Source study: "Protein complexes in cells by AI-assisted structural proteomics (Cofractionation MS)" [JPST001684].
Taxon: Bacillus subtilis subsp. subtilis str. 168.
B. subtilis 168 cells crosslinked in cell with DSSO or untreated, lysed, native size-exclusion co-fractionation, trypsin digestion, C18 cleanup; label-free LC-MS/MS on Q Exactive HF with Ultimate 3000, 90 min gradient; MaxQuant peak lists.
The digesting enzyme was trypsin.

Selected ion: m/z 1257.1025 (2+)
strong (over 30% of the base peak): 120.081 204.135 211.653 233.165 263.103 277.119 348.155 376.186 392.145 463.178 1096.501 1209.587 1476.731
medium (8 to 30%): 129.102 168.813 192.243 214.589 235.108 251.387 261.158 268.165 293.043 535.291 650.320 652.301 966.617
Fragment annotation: y(2) +GK (204.135); y(4) +W(diox)I (535.291); y(5) +D (650.320); y(9) (1096.501); y(10) +I (1209.587); y(13) +PAV (1476.731); b(2) +FL (261.158); b(3) +D (376.186); b(5) +FE (652.301); y(1)-H2O (129.102); a(2) (233.165); int(DF-CO) (235.108); int(DF) (263.103); int(PAV) (268.165); int(FE) (277.119); int(FEA) (348.155); int(DFE) (392.145); immonium F (120.081)
Proposed peptide: FLDFEAAENPAVIANNFDW(diox)IGK
Posterior probability: 40%